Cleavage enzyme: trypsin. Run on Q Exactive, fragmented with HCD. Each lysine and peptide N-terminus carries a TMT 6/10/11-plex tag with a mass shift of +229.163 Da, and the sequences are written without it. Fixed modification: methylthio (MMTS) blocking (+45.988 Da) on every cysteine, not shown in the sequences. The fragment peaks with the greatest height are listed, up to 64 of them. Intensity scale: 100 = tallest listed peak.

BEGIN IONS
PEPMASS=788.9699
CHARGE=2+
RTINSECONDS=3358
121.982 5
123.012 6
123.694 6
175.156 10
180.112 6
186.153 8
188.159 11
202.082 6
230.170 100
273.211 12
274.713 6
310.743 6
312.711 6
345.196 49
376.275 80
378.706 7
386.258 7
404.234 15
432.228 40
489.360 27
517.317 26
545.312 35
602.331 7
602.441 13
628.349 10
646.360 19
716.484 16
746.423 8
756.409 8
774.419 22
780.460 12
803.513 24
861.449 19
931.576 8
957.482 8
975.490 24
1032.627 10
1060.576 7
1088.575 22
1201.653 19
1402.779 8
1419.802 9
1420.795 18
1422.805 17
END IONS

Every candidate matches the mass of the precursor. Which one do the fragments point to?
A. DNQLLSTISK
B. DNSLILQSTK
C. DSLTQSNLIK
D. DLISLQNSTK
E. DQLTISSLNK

Result: C, DSLTQSNLIK. b and y ions matched in the spectrum: 3 for A, 3 for B, 16 for C, 3 for D and 3 for E.

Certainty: 0.99
Annotation: 376.275: y1, 489.360: y2, 602.441: y3, 716.484: y4, 803.513: y5, 931.576: y6, 1032.627: y7, 345.196: b1, 432.228: b2, 545.312: b3, 646.360: b4, 774.419: b5, 861.449: b6, 975.490: b7, 1088.575: b8, 1201.653: b9, 628.349: b4-H2O, 756.409: b5-H2O, 957.482: b7-H2O, 404.234: a2, 517.317: a3, 746.423: a5, 1060.576: a8, 780.460: precursor-NH3++, 202.082: SN internal, 230.170: tag ion